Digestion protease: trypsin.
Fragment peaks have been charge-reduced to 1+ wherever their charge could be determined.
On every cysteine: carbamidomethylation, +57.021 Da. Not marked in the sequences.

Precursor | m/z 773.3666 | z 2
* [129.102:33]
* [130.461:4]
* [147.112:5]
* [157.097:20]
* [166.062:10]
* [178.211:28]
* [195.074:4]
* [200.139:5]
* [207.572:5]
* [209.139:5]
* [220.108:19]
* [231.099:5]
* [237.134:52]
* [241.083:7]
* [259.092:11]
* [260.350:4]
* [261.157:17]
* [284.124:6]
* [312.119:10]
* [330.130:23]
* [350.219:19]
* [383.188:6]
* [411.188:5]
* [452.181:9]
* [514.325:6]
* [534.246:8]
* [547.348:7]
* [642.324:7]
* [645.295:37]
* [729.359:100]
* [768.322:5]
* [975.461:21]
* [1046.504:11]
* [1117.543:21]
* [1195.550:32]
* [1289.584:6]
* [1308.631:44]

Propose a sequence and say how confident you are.
EEAVAAAQELEEEK
Certainty: 0.99
Competing matches: none found

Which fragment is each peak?
y1-H2O = 129.102, y1 = 147.112, a2 = 231.099, b2-H2O = 241.083, b2 = 259.092, b3-H2O = 312.119, b3 = 330.130, b4-H2O = 411.188, y4 = 534.246, y8 = 975.461, y9 = 1046.504, y10 = 1117.543

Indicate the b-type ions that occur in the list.
b2 and b3.

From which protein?
Shootin-1-like (LOC113494772, A0A7E5VL72, Trichoplusia ni), residues 236 to 249.

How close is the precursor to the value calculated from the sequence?
The error is -1.3 ppm relative to the theoretical m/z of 773.3676.

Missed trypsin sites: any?
None were missed.